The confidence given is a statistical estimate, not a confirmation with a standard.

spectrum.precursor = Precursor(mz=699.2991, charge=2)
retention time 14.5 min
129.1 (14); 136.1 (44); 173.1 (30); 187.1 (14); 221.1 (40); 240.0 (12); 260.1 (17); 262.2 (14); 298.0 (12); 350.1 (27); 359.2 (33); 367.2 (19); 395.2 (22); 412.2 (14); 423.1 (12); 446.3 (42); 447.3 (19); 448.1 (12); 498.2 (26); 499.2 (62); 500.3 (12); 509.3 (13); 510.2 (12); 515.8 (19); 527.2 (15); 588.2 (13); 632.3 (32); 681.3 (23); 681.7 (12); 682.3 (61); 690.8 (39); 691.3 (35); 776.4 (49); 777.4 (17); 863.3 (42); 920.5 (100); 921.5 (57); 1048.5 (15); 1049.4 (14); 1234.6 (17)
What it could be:
#1 YGQ[Deamidated]QGSGSGQ[Deamidated]SPSR, probability 95%
Mods: deamidation on Q3 and deamidation on Q10; Molecular formula: C55H84N18O25; Monoisotopic mass: 1396.5855 Da; Mass error: -1.3 ppm; Backbone bonds with an ion: 10 of 13; Source protein: Hornerin (HRNR, Q86YZ3); Taxon: Homo sapiens; Stretches of unproven order: G7-S8, G9-Q10, S13-R14
Ion assignments:
b2	221.1
y2	262.2
b3	350.1
y3	359.2
y4	446.3
y11-18^2	515.8
y6	632.3
y8	776.4
y8 M+1	777.4
y9	863.3
y10	920.5
y10 M+1	921.5
y11	1048.5
y13	1234.6

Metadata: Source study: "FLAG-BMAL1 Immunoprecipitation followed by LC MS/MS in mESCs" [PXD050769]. The sample comes from Mus musculus. The sample: strain: JM8 embryonic stem cells; material: nuclear extract; treatment: anti-FLAG immunoprecipitation; extract: anti-FLAG pull-down, on-bead tryptic digest. Digestion protease: trypsin. The instrument was LTQ Orbitrap, and the fragmentation method was HCD. Fragment masses are of low resolution, good to about 0.5 m/z.